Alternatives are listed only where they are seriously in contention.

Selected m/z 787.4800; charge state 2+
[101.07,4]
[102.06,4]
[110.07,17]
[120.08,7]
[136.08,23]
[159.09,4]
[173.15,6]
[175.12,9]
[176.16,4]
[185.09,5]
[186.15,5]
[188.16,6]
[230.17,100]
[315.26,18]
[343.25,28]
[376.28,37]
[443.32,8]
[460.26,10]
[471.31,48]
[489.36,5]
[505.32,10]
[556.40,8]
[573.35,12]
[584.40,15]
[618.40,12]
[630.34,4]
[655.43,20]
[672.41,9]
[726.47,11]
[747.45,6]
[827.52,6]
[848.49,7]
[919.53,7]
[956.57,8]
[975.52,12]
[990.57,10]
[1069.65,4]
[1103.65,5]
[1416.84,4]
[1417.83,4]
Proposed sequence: [+229.1629]-LQIAATELEK[+229.1629]
Confidence: firm, 99%
Modified residues: a TMT 6/10/11-plex tag on the N-terminus and a TMT 6/10/11-plex tag on K10 | Molecular formula: C65[13C]8H126N14[15N]2O21 | Error: -2.4 ppm | Bond coverage: 9 of 9 | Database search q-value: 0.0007 | Organism: Mus musculus | Precursor neutral mass: 1572.945 Da | Cleavage: one end was not made by the enzyme | Residues the ladder does not order: none
Explained peaks:
[101.07,4] = Imm-Q
[102.06,4] = Imm-E
[110.07,17] = unknown
[120.08,7] = unknown
[136.08,23] = unknown
[159.09,4] = unknown
[173.15,6] = unknown
[175.12,9] = unknown
[176.16,4] = unknown
[185.09,5] = unknown
[186.15,5] = unknown
[188.16,6] = unknown
[230.17,100] = whole tag
[315.26,18] = a(1)
[343.25,28] = b(1)
[376.28,37] = y(1)
[443.32,8] = a(2)
[460.26,10] = unknown
[471.31,48] = b(2)
[489.36,5] = unknown
[505.32,10] = y(2)
[556.40,8] = a(3)
[573.35,12] = unknown
[584.40,15] = b(3)
[618.40,12] = y(3)
[630.34,4] = unknown
[655.43,20] = b(4)
[672.41,9] = unknown
[726.47,11] = b(5)
[747.45,6] = y(4)
[827.52,6] = b(6)
[848.49,7] = y(5)
[919.53,7] = y(6)
[956.57,8] = b(7)
[975.52,12] = unknown
[990.57,10] = y(7)
[1069.65,4] = b(8)
[1103.65,5] = y(8)
[1416.84,4] = unknown
[1417.83,4] = unknown

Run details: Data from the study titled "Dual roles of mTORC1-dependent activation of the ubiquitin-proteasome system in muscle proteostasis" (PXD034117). The analysed material came from Mus musculus. Experimental condition: material: skeletal muscle. Enzyme: trypsin. Note that the instrument was Q Exactive HF.